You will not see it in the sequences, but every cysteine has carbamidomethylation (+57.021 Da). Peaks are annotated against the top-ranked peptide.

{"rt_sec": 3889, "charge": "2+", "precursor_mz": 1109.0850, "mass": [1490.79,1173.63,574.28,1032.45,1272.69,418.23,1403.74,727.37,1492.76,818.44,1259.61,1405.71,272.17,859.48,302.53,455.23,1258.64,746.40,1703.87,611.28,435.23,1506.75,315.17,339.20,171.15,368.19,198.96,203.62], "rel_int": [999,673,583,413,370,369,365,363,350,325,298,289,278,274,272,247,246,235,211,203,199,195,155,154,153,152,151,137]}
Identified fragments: 418.23 y4, 746.40 y7 +NTI, 859.48 y8 +L, 1173.63 y11 +NTV, 1403.74 y13 +MV, 1490.79 y14 +S, 1703.87 y16 +NV, 315.17 b4, 727.37 b8, 1259.61 b13, 368.19 b5-H2O, 611.28 b7-NH3
Likeliest peptide: AVGSAQNVSMVNTVLNTIAAEK - 0.90
Elemental formula: C93H161N27O33S | Theoretical neutral mass: 2216.1471 Da | Explained intensity: 50% | Bonds covered: 9 of 21 | Organism: Craspedostauros australis

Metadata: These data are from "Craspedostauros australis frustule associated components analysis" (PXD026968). The analysed material came from Craspedostauros australis. Sample conditions: material: frustule (cell wall) extract. Protease used: trypsin. Acquisition instrument: Q Exactive HF.